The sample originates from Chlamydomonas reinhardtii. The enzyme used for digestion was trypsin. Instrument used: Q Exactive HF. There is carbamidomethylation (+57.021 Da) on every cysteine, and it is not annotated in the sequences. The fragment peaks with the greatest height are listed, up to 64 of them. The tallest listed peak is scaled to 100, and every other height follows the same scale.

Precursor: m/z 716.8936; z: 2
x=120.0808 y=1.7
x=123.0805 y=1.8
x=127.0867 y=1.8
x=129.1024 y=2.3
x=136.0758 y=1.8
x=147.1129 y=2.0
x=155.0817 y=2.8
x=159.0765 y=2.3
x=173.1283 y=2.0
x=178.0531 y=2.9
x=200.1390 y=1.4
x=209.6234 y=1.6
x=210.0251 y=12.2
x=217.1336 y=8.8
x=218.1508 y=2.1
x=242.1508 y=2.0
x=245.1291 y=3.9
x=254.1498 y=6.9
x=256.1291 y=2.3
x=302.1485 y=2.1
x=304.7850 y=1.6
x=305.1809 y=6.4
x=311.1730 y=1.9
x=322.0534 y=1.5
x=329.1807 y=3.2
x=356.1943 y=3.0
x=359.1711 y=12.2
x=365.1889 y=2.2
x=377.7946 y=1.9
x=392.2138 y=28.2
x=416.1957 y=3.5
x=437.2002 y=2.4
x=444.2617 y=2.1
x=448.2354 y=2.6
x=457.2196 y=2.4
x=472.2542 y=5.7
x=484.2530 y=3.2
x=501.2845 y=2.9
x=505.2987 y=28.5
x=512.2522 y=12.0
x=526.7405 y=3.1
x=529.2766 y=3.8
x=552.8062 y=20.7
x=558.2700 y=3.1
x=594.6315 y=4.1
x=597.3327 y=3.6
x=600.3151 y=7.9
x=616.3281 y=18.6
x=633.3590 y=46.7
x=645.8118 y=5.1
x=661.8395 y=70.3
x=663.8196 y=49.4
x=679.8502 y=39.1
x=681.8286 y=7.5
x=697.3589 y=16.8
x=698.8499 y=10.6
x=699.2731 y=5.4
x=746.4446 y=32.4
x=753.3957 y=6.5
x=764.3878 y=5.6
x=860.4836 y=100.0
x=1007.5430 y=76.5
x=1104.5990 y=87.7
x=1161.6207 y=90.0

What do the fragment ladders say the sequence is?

The precursor ion at m/z 716.8936 carries charge 2+, so its neutral mass is 1431.773 Da.

Start at 19.018 (water plus a proton) and follow the y series from the C-terminus:
y1 147.1129: +128.0951 = K
y2 218.1508: +71.0379 = A
y3 305.1809: +87.0301 = S
y4 392.2138: +87.0329 = S
y5 505.2987: +113.0849 = L/I
y6 633.3590: +128.0603 = Q
y7 746.4446: +113.0856 = L/I
y8 860.4836: +114.0390 = N
y9 1007.5430: +147.0594 = F
y10 1104.5990: +97.0560 = P
y11 1161.6207: +57.0217 = G
Interval from the last y ion to the full peptide (MH+): 271.16 = an unassigned stretch

b ladder, starting at 1.007 for a proton, read from the N-terminus:
b2 159.0765: +158.0692 = a gap, perhaps A + S, or G + T
b4 329.1807: +170.1042 = a gap, perhaps A + V, or G + L/I

Between the cleavages of b 159.0765 and y 1161.6207, by the precursor mass: 113.09 = L/I

Partial sequence: <gap 158.0692>LGPFNLQLSSAK. Mass does not tell L from I, so L stands for either.

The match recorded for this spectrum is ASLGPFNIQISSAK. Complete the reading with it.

158.0692 Da is AS, whose residues add up to 158.069.
The peptide's calculated mass is 1431.772 Da.

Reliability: very high, 99%
Matched peaks: imm F (120.0808) | internal GP-CO (127.0867) | y(1)-H2O (129.1024) | y(1) (147.1129) | internal GP (155.0817) | b(2) (159.0765) | y(2)-H2O (200.1390) | internal PF-CO (217.1336) | y(2) (218.1508) | internal IQ (242.1508) | internal PF (245.1291) | b(3)-H2O (254.1498) | internal GPF (302.1485) | y(3) (305.1809) | b(4)-H2O (311.1730) | b(4) (329.1807) | internal NIQ (356.1943) | internal PFN (359.1711) | y(4) (392.2138) | internal GPFN (416.1957) | internal PFNI (472.2542) | y(5) (505.2987) | y(10)²⁺ (552.8062) | internal PFNIQ (600.3151) | y(6)-NH3 (616.3281) | y(6) (633.3590) | y(7) (746.4446) | y(8) (860.4836) | y(9) (1007.5430) | y(10) (1104.5990) | y(11) (1161.6207)